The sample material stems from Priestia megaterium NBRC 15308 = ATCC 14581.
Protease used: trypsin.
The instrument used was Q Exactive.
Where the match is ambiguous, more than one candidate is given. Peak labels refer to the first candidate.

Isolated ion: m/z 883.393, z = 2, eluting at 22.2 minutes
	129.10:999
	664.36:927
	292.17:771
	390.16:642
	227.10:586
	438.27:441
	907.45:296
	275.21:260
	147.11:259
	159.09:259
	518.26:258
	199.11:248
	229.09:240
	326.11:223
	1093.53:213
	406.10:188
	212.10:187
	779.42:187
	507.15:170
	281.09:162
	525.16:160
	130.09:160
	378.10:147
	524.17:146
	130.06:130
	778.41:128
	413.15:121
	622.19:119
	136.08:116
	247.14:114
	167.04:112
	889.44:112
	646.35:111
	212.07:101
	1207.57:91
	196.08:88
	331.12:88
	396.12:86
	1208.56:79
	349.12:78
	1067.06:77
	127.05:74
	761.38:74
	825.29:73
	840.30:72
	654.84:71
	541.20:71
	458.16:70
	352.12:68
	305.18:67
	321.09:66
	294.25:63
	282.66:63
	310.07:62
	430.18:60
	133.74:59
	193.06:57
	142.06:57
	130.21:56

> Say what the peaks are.
129.10 y_1-H2O, 664.36 y_5, 390.16 PEY internal, 438.27 y_3, 907.45 y_7, 275.21 y_2, 147.11 y_1, 159.09 imm. W, 518.26 PEYK internal, 229.09 b_3, 326.11 b_4-NH3, 1093.53 y_8, 130.09 y_1-NH3, 778.41 y_6, 136.08 imm. Y, 889.44 y_7-H2O, 646.35 y_5-H2O, 212.07 b_3-NH3, 1207.57 y_9, 331.12 NDT internal, 761.38 y_6-NH3, 541.20 b_6-H2O, 458.16 b_5

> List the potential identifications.
GGNNDTNWENPEYKK (confidence 99%)

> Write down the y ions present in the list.
y1, y2, y3, y5, y6, y7, y8 and y9.

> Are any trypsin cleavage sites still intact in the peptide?
Missed cleavage count: 1; located after K14.

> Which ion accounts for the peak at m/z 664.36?
The identity of the m/z 664.36 peak is y_5: the last 5 residues (PEYKK), charge 1+.

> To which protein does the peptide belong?
Oligopeptide-binding protein oppA (oppA, A0A0B6AJB9), residues 468 to 482.